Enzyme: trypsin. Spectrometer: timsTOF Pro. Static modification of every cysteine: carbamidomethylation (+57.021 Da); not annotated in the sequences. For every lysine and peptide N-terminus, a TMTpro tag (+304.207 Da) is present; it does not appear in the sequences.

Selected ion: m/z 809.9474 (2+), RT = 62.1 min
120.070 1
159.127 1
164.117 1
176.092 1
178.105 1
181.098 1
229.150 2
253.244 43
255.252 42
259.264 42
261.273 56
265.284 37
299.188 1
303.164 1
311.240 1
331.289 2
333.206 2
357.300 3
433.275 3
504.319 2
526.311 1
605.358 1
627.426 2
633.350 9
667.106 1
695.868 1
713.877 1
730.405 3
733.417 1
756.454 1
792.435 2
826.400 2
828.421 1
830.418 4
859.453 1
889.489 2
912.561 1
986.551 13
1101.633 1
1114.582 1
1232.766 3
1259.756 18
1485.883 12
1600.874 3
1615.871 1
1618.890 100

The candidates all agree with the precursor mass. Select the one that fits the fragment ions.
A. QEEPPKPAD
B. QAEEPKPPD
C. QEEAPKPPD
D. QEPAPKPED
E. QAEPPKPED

QAEPPKPED (E). Matched fragment ions of the b and y series: 2 for A, 6 for B, 3 for C, 6 for D and 9 for E.

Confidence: confident
Ions assigned:
b1	433.275
b2	504.319
a3	605.358
b3	633.350
b4	730.405
y4	792.435
y5	889.489
y6	986.551
b6	1259.756
b8	1485.883
precursor	1618.890